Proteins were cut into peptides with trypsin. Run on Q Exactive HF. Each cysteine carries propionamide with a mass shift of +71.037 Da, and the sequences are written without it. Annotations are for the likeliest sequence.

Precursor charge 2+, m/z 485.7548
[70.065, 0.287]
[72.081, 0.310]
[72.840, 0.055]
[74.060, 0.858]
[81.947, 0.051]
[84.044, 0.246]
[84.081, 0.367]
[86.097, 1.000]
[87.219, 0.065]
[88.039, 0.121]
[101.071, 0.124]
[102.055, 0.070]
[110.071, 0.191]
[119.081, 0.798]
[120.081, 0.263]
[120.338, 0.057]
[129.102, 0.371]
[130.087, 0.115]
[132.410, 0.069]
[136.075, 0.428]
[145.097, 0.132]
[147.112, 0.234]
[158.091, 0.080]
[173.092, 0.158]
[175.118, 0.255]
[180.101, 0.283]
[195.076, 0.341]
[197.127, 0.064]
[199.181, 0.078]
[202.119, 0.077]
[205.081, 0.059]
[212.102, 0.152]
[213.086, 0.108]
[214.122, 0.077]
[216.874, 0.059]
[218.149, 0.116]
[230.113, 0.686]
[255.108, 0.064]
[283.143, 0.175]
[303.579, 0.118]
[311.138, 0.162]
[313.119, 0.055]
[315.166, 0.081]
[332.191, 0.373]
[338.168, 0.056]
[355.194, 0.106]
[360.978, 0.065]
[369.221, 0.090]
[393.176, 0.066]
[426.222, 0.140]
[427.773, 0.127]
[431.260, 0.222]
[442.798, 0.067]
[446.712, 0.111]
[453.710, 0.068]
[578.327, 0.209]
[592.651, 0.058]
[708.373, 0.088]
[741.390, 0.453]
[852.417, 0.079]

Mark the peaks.
147.112 → y1
218.149 → y2
332.191 → y3
431.260 → y4
578.327 → y5
741.390 → y6
230.113 → b2
393.176 → b3
129.102 → y1-H2O
130.087 → y1-NH3
315.166 → y3-NH3
852.417 → y7-NH3
212.102 → b2-H2O
213.086 → b2-NH3
74.060 → a1
202.119 → a2
283.143 → internal-YF-CO
311.138 → internal-YF
72.081 → imm V
84.044 → imm Q-NH3
84.081 → imm K-NH3
101.071 → imm Q
120.081 → imm F
136.075 → imm Y

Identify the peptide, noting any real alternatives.
TQYFVNAK [firm]

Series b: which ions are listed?
b2 and b3.

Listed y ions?
y1, y2, y3, y4, y5 and y6.

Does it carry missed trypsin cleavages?
Zero.